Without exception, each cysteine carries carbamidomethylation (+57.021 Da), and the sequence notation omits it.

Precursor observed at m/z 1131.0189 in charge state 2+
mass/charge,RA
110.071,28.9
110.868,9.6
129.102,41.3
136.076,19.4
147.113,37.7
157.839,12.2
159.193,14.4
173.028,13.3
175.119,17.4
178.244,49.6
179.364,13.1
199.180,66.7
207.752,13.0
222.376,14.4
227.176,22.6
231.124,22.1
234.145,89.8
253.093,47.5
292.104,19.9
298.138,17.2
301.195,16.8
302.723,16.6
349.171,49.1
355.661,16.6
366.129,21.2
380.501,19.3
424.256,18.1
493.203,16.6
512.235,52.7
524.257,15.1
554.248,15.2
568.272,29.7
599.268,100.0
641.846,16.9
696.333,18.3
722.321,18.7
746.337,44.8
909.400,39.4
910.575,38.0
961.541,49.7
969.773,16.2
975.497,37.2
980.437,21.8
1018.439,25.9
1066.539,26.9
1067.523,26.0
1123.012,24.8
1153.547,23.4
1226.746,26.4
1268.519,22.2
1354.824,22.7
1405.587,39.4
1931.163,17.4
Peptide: IIGDNTNKHCQAYFSYDSK [very strong, 99%]
Modifications: only the fixed ones; Molecular formula: C98H145N27O33S; Precursor mass error: +0.6 ppm; Backbone bonds with an ion: 12 of 18; Observed mass: 2260.023 Da
Fragment assignments:
110.071,imm(H)
129.102,y1-H2O
136.076,imm(Y)
147.113,y1
199.180,a2
227.176,b2
234.145,y2
349.171,y3
366.129,internal SYD
512.235,y4
554.248,internal KHCQ
568.272,b10-H2O++
599.268,y5
746.337,y6
909.400,y7
975.497,b9-H2O
980.437,y8
1153.547,b10
1268.519,y10
1405.587,y11

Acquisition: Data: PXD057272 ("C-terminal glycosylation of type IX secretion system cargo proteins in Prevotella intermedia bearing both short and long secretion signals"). Source organism: Prevotella intermedia ATCC 25611 = DSM 20706. Recorded for this sample: strain: ATCC 25611; medium: brain-heart infusion and tryptic soy broth with hemin, vitamin K and cysteine; time: 24 h growth. Proteolysis was carried out with trypsin. Measured on Orbitrap Fusion Lumos.